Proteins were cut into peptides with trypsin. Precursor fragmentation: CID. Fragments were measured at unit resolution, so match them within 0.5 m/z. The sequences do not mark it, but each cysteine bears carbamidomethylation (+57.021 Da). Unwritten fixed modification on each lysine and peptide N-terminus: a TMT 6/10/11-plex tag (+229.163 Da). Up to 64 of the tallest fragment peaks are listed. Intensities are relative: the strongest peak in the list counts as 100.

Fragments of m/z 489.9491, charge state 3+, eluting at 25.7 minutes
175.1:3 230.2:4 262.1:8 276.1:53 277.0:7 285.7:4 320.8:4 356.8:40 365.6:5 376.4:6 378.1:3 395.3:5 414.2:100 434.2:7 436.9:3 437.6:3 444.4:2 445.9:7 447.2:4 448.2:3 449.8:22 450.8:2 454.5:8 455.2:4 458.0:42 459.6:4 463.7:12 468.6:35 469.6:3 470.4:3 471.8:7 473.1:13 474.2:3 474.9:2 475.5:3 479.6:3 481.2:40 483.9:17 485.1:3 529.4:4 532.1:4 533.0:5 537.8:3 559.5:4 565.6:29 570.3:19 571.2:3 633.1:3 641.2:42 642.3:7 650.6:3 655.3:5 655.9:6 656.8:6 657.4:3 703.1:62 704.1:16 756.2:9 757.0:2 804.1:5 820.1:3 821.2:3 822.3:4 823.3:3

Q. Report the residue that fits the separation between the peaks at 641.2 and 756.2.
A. The difference is 115.0, which corresponds to aspartate (D), residue mass 115.0.

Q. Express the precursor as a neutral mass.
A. It is 1466.825 Da, since (m/z − 1.00728) × 3 gives that value.

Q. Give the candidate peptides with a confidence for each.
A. GRGPDDAPPK (confidence 0.95)

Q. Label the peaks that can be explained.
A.
| m/z | ion |
|---|---|
| 414.2 | b6++ |
| 641.2 | y4 |
| 356.8 | b5++ |
| 449.8 | b7++ |
| 570.3 | y3 |
| 483.9 | precursor-H2O+++ |
| 473.1 | y2 |
| 756.2 | y5 |
| 642.3 | y4 13C |
| 571.2 | y3 13C |
| 474.2 | y2 13C |
| 757.0 | y5 13C |